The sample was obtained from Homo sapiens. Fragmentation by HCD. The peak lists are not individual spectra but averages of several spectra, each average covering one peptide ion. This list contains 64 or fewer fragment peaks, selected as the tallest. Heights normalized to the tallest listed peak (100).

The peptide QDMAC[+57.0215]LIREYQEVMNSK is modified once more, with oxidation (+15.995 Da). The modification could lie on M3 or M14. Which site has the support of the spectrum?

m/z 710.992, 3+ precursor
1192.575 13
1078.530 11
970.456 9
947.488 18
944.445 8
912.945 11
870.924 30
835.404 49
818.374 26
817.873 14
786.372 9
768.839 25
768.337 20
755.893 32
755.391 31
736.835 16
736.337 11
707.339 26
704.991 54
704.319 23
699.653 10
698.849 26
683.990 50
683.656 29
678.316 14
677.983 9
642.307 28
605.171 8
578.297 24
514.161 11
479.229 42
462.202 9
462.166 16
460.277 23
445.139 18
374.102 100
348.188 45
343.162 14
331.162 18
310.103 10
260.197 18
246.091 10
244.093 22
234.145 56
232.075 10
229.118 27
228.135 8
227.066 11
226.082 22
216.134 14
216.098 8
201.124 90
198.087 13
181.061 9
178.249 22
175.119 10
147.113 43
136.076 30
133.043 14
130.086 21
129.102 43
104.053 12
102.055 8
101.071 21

M3 fits y4 at 479.229, y12++ at 755.391 and y7 at 835.404; the alternative, M14, fails to. M3 is the modified position, so the peptide reads QDM[+15.9949]AC[+57.0215]LIREYQEVMNSK.

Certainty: 99%
Peak annotations: 147.113 is y1; 234.145 is y2; 348.188 is y3; 479.229 is y4; 578.297 is y5; 707.339 is y6; 835.404 is y7; 642.307 is y10++; 698.849 is y11++; 755.391 is y12++; 870.924 is y14++; 944.445 is y15++; 244.093 is b2; 462.166 is b4; 129.102 is y1-H2O; 130.086 is y1-NH3; 216.134 is y2-H2O; 331.162 is y3-NH3; 462.202 is y4-NH3; 818.374 is y7-NH3; 226.082 is b2-H2O; 227.066 is b2-NH3; 374.102 is b3-NH3; 445.139 is b4-NH3; 605.171 is b5-NH3; 768.337 is b12-H2O++; 817.873 is b13-H2O++; 101.071 is a1; 216.098 is a2; 704.991 is parent-H2O+++; 201.124 is internal EV-CO; 229.118 is internal EV; 232.075 is internal AC[+57.0215]; 246.091 is internal MN; 102.055 is imm. E; 104.053 is imm. M; 133.043 is imm. C(cam); 136.076 is imm. Y; 755.893 is y12++ iso1; 768.839 is b12-H2O++ iso1